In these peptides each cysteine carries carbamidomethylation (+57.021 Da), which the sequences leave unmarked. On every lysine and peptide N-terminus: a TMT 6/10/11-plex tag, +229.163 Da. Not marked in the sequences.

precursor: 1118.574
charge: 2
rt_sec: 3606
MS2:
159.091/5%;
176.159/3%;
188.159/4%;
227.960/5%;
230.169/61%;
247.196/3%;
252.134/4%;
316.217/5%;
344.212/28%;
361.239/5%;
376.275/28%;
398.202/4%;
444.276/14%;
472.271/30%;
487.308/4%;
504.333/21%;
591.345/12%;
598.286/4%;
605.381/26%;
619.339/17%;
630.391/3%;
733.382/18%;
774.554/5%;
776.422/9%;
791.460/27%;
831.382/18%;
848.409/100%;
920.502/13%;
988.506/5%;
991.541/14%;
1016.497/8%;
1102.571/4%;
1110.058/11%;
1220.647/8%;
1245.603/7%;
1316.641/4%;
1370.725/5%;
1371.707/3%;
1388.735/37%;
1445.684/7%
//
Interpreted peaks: 376.28 (y1); 504.33 (y2); 605.38 (y3); 791.46 (y4); 920.50 (y5); 991.54 (y6); 1220.65 (y8); 1388.74 (y10); 344.21 (b1); 472.27 (b2); 619.34 (b3); 733.38 (b4); 848.41 (b5); 1016.50 (b7); 1245.60 (b9); 1316.64 (b10); 1445.68 (b11); 487.31 (y2-17); 1102.57 (y7-17); 1370.73 (y10-18); 1371.71 (y10-17); 831.38 (b5-17); 316.22 (a1); 444.28 (a2); 591.35 (a3); 988.51 (a7); 1110.06 (prec-17^2+); 398.20 (int. PATQ); 598.29 (int. PATQAE); 159.09 (immonium W); 230.17 (intact tag)
Possible peptides: {"NQFNDPATQAEWTQK": "99%"}
PTMs: only the fixed ones | Formula: C93[13C]8H152N24[15N]2O31 | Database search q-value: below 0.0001 | Neutral mass: 2235.133 Da | Residues the ladder does not order: P6-A7, T8-Q9

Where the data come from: Species of origin: Drosophila melanogaster. The sample: material: embryos; time: 18-24 h after egg laying; extract: anti-HA immunoprecipitation; mixed conditions: BRWD3-HA IP and Oregon-R control IP, 3 replicates each. Enzymatic digestion was performed using trypsin. The measurements used Orbitrap Fusion as the mass spectrometer and HCD for fragmentation.